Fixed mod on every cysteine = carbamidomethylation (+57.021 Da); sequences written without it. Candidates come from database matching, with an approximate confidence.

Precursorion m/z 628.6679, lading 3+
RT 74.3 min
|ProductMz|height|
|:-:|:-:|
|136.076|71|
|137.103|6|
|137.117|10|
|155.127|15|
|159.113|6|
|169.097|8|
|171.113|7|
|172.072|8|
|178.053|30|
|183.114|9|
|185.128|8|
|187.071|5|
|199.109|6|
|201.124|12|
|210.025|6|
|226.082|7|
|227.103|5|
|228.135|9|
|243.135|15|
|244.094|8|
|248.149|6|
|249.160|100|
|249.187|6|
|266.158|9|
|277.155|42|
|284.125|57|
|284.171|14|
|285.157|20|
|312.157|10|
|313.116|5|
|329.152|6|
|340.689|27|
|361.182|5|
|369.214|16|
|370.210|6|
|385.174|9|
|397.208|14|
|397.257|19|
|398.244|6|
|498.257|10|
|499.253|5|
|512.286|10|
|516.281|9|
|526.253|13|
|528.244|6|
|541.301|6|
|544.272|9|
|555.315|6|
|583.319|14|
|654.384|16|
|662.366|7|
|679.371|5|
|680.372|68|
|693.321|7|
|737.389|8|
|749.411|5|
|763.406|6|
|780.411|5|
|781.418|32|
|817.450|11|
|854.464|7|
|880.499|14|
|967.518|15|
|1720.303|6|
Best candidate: LYIGNLNESVTPADLEK[+8.0142]
Reliability: 0.99
Mods: a heavy SILAC label on K17
Monoisotopic mass: 1882.9768 Da
Precursor error: +2.7 ppm
Intensity explained: 76%
Bonds covered: 10 of 16
Fragment assignments: imm(Y) 136.08, y1-H2O 137.12, y1 155.13, internal-PA 169.10, internal-IG 171.11, internal-GN 172.07, internal-VT-H2O 183.11, internal-AD 187.07, internal-TP 199.11, internal-VT 201.12, internal-NE-H2O 226.08, internal-NL 228.14, internal-LE 243.14, internal-NE 244.09, a2 249.16, y2-H2O 266.16, b2 277.16, internal-PAD 284.13, y2 284.17, internal-IGN 285.16, y6++ 340.69, internal-VTPA 369.21, internal-TPAD 385.17, internal-PADL 397.21, y3 397.26, internal-IGNL 398.24, y4 512.29, internal-PADLE 526.25, b5-NH3 544.27, y5 583.32, y6-H2O 662.37, y6 680.37, y7-H2O 763.41, y7 781.42, y8 880.50, y9 967.52

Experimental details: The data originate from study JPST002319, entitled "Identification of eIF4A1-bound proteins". Species of origin: Homo sapiens. The sample: strain: HEK293; material: cells; extract: streptavidin pulldown; silac mix: light naive cells vs heavy SBP-tagged eIF4A1-expressing cells. Digestion was done with trypsin. Instrument of acquisition: Q Exactive.